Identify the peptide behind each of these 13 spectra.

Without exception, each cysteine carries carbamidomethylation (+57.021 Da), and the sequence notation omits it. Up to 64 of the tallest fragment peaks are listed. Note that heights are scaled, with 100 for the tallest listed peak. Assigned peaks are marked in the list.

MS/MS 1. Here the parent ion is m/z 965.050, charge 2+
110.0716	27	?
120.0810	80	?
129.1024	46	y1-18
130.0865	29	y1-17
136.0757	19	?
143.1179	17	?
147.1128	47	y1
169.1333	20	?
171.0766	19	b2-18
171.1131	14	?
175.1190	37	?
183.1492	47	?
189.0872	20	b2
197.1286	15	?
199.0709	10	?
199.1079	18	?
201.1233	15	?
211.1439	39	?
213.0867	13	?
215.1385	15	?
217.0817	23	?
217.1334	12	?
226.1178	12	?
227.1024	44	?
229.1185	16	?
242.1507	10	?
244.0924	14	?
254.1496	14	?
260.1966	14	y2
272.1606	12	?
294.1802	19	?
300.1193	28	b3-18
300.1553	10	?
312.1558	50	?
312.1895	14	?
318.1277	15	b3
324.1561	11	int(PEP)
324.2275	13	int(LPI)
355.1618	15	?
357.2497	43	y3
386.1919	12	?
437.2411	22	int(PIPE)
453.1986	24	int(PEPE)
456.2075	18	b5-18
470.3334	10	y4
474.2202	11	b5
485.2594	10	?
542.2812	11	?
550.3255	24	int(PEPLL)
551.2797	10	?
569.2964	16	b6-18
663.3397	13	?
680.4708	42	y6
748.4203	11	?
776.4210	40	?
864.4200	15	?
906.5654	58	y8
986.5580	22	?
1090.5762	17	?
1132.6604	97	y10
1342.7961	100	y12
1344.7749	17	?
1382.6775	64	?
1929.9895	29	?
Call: TSEVGLPIPEPEPLLPIK, confident, 99%

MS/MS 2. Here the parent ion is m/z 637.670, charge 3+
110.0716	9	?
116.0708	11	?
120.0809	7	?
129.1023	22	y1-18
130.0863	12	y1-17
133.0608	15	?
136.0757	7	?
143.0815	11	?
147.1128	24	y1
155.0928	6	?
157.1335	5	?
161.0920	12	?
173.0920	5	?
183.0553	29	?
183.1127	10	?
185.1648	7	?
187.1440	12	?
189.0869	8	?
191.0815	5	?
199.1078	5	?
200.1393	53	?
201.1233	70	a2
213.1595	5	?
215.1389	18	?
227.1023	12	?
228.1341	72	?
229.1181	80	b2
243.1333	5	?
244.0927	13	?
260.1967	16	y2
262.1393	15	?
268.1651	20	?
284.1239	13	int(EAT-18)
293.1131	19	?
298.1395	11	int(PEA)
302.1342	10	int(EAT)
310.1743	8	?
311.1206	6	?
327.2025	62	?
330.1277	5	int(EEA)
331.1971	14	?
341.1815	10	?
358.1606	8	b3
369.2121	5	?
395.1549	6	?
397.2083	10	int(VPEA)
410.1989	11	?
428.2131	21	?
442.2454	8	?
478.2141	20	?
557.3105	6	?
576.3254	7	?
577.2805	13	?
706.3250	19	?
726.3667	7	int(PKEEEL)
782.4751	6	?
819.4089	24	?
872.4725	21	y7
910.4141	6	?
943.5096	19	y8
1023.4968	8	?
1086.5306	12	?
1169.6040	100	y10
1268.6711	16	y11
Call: VEEATIVPEAPKEEELK, confident, 99%

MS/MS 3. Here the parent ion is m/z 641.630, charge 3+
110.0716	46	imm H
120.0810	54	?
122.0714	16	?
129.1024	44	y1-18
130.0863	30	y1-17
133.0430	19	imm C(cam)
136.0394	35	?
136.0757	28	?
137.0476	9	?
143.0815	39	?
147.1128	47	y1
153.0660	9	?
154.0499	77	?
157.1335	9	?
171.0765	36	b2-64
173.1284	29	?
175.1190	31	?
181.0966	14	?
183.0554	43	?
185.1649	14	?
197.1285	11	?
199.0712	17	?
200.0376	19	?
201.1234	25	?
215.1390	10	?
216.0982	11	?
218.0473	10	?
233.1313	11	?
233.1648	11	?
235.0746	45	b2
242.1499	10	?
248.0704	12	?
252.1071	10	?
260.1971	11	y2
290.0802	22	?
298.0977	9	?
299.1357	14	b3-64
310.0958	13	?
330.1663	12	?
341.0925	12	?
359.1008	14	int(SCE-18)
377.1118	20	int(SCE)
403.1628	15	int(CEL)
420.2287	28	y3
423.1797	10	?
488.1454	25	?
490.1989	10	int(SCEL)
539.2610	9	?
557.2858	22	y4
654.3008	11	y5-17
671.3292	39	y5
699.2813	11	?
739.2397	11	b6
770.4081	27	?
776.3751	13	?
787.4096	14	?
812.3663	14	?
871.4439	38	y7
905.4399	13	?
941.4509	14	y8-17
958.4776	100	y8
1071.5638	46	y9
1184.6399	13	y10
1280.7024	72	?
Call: SM[Oxidation]QSCELLSTVNHCLK, confident, 99%

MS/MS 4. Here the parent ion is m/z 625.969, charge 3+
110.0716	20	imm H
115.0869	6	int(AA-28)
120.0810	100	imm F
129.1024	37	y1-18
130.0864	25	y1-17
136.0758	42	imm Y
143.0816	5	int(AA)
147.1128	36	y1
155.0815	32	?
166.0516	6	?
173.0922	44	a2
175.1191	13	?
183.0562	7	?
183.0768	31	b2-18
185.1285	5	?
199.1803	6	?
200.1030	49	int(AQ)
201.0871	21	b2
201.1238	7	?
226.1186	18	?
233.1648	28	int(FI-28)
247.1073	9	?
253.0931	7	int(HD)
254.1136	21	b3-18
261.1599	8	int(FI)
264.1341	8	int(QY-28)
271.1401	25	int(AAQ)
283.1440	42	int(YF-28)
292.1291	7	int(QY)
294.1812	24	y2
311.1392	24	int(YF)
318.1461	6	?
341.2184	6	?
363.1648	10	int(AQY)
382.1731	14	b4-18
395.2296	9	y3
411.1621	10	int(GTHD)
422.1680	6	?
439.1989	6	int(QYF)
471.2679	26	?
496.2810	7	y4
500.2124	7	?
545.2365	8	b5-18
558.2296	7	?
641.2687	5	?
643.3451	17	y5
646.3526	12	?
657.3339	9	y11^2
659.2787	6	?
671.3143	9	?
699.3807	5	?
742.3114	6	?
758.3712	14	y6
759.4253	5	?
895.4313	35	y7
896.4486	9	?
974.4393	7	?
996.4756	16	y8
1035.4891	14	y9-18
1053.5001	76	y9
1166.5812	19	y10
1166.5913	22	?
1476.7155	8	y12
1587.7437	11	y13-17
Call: EAAQYFIGTHDFTTFK, confident, 99%

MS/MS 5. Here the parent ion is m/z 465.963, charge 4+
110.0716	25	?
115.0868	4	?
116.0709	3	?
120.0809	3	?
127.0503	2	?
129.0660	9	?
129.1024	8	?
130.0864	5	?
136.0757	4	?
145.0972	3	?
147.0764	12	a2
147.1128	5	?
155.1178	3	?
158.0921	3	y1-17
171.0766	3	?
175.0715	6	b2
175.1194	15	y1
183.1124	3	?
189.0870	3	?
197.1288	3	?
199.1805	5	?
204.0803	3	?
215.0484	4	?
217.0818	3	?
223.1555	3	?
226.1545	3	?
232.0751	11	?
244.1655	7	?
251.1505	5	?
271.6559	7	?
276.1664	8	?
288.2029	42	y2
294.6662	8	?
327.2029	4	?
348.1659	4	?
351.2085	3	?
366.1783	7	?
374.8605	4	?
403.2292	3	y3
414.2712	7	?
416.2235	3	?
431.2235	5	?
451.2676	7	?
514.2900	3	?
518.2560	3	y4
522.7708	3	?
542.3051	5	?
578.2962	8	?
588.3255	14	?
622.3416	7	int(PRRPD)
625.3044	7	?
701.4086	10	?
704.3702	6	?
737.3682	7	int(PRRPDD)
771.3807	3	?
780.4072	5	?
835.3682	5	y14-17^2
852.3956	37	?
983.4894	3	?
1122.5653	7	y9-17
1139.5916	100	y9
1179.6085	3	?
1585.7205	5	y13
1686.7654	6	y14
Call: SSTTDDDPRRPDDDLR, fairly confident, 90%

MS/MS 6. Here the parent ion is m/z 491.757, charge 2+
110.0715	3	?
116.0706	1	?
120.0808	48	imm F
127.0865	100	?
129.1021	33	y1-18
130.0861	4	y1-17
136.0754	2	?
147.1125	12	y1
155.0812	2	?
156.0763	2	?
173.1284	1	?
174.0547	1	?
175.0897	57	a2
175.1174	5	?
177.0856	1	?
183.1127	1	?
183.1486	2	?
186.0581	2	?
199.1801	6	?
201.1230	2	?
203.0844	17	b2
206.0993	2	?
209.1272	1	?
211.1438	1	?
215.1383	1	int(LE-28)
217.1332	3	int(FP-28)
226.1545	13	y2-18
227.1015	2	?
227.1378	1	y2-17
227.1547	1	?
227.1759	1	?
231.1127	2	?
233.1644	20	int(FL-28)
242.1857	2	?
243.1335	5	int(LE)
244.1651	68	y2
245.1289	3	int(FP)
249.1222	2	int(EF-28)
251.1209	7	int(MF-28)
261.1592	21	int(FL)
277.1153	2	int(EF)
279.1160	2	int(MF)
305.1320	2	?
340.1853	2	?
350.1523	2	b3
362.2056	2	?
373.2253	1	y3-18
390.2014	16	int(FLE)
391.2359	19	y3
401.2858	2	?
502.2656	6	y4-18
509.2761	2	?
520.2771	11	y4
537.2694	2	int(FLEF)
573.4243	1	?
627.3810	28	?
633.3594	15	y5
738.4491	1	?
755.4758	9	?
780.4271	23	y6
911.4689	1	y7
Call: AMFLEFPK, confident, 99%

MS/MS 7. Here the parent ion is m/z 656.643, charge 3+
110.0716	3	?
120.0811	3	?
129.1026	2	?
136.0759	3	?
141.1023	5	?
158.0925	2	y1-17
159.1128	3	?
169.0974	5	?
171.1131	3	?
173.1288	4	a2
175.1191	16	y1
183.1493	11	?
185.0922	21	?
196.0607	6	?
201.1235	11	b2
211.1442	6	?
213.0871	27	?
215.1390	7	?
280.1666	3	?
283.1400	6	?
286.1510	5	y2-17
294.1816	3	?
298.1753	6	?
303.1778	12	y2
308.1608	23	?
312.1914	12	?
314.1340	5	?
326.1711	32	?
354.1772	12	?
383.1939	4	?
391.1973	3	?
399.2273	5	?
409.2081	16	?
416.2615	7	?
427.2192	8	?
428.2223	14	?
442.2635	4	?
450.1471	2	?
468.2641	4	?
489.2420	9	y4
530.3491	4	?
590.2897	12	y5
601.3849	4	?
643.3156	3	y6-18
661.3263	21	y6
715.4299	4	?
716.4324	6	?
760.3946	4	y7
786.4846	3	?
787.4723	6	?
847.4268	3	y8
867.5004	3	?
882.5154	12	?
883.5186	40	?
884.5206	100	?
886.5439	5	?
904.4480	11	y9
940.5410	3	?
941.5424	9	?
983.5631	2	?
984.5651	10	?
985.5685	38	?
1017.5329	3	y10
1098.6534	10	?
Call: LSSDVSCMALGSVATGEQR, confident, 99%

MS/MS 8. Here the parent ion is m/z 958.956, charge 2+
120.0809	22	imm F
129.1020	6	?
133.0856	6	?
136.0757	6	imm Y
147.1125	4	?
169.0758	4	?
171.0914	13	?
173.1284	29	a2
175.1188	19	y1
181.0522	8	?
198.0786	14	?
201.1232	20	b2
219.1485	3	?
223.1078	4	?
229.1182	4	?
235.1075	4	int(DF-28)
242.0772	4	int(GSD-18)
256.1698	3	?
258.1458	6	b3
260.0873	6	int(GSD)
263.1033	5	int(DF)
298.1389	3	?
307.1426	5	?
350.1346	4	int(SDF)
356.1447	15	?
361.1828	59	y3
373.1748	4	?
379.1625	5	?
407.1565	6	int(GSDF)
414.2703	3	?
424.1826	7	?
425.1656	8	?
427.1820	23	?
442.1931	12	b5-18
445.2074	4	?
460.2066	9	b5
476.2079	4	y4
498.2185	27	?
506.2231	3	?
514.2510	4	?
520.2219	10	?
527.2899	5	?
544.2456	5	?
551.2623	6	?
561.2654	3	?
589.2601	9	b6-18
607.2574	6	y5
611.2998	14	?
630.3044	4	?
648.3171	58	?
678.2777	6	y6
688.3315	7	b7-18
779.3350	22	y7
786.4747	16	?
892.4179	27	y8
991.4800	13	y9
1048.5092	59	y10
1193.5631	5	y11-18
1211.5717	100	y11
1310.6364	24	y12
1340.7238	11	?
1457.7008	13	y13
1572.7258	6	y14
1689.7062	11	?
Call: SLGSDFVYGVITAMDGER, confident, 99%

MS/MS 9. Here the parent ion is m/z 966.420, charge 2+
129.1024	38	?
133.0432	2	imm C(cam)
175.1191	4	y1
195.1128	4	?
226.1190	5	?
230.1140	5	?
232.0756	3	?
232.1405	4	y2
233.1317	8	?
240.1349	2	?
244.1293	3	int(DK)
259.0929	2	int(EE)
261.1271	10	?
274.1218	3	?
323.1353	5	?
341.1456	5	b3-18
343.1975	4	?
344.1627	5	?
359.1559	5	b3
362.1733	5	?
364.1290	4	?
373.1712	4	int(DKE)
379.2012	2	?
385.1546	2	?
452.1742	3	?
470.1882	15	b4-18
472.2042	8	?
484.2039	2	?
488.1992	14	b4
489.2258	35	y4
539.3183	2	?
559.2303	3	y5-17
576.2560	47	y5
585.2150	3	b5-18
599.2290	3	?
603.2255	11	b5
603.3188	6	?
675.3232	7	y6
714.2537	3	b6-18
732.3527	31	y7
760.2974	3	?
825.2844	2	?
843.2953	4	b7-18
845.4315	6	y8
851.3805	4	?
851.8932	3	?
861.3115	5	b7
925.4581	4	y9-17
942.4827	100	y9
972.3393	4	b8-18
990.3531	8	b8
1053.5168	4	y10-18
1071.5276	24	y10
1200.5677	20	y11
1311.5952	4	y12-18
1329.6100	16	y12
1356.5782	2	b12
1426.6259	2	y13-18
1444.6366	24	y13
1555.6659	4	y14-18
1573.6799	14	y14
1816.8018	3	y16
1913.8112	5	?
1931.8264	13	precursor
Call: DDKEDEEEPIGVSPCGR, confident, 99%

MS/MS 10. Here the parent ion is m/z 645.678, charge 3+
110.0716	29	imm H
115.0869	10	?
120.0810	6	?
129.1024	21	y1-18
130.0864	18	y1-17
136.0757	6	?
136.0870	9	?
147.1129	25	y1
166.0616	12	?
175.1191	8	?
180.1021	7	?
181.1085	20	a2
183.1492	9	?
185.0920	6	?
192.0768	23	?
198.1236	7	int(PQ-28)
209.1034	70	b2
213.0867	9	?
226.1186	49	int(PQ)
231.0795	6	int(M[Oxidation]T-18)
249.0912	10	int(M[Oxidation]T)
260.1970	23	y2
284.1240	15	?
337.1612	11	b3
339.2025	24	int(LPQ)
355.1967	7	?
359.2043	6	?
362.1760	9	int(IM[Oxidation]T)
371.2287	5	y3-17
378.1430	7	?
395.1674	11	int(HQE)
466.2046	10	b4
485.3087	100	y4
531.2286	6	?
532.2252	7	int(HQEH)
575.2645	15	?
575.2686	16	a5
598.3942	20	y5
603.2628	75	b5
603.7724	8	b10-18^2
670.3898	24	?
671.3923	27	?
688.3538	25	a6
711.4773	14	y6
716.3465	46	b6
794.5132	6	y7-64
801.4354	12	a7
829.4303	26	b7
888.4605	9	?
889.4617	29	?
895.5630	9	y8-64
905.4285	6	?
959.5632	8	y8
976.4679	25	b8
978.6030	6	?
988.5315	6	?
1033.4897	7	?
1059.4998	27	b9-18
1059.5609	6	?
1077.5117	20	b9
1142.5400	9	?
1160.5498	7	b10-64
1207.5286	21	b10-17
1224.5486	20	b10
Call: AHQEHIIM[Oxidation]TM[Oxidation]ILPQIK, confident, 99%

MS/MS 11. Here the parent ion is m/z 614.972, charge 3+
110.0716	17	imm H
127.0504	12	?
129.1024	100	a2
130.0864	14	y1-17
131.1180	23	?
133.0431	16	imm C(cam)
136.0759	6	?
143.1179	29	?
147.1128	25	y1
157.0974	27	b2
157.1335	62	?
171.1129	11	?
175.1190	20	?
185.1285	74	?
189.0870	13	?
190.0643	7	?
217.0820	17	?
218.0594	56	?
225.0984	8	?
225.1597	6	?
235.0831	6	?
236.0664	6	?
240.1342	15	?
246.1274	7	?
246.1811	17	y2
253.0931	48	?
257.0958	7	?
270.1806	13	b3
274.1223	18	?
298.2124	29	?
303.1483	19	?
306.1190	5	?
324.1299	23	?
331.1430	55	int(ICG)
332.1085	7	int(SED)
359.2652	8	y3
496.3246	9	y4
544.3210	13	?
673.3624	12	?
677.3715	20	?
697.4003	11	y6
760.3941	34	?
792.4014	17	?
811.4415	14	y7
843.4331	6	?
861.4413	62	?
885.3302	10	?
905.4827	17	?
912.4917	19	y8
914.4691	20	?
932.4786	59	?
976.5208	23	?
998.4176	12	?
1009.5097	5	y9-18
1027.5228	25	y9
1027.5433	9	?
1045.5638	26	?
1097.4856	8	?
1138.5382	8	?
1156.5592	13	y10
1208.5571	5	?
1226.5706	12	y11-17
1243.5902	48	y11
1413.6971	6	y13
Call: GVICGISEDTNSNHIVK, confident, 99%

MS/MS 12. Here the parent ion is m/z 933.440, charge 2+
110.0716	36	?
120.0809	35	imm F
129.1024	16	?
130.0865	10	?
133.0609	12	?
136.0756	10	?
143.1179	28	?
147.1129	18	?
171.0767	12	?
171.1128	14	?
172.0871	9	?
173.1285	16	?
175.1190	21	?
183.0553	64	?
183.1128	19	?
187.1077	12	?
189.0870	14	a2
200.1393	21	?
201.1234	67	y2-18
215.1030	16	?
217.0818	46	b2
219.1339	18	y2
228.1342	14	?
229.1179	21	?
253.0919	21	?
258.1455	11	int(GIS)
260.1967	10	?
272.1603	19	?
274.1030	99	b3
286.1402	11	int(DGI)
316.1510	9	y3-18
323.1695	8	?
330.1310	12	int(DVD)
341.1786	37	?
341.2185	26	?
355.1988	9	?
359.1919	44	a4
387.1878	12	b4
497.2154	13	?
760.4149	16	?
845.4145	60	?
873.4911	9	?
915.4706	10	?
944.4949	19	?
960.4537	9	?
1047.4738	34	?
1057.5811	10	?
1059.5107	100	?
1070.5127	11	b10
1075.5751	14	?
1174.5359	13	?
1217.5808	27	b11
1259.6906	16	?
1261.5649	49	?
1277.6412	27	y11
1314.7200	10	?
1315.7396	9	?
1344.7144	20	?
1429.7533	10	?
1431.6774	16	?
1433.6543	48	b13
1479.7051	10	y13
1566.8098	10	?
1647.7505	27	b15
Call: TDGISDPLRDFTDVDLS, confident, 99%

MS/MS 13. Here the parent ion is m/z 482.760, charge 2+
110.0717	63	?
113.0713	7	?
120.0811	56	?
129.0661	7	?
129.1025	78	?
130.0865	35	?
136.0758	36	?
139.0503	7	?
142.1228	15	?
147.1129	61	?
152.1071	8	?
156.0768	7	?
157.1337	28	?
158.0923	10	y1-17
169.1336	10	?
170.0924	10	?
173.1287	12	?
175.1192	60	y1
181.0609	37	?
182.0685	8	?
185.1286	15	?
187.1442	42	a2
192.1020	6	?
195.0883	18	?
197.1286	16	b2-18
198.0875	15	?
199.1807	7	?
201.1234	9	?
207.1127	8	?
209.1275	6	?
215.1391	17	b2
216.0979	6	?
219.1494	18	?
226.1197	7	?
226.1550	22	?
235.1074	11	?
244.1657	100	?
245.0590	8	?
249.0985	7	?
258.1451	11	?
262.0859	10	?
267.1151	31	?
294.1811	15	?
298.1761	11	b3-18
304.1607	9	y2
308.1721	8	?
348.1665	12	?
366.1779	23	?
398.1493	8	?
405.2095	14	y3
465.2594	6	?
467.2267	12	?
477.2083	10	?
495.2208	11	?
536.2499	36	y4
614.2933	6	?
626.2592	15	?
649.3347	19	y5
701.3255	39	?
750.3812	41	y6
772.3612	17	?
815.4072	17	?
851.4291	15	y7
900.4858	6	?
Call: LTTLMTER, confident, 99%

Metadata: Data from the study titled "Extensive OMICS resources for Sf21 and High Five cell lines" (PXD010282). Species listed for the study: Spodoptera frugiperda and Trichoplusia ni. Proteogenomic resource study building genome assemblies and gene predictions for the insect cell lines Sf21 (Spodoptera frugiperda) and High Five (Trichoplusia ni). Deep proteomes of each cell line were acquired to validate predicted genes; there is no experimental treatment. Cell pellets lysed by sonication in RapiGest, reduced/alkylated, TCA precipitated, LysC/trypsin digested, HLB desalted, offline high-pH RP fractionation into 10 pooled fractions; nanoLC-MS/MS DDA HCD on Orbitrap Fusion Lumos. Protease for the digest: trypsin. Peaks come from MaxQuant's processed lists, in which most multiply charged fragments are given as 1+.